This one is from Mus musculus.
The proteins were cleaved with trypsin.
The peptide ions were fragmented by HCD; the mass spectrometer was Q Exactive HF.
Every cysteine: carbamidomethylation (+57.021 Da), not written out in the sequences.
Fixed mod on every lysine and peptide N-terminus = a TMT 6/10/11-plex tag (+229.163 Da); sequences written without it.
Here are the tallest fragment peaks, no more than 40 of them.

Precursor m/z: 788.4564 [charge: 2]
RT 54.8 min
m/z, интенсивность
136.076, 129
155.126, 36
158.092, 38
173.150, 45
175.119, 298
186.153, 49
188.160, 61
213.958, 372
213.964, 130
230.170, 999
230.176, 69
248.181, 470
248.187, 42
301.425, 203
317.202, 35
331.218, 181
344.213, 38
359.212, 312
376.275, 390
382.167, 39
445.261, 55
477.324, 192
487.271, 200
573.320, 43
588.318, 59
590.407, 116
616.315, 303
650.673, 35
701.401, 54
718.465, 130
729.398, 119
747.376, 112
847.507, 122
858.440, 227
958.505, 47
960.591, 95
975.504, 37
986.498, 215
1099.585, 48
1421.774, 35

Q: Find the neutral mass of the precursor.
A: Neutral mass = 2 × (m/z − 1.00728) = 1574.898 Da.

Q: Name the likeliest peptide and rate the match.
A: EQELEQLTK
Certainty: 99%

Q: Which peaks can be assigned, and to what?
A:
ion	m/z
y1	376.275
y2	477.324
y3	590.407
y4	718.465
y5	847.507
y6	960.591
b1	359.212
b2	487.271
b3	616.315
b4	729.398
b5	858.440
b6	986.498
b7	1099.585
a1	331.218
a3	588.318
a4	701.401
a6	958.505
tag ion	230.170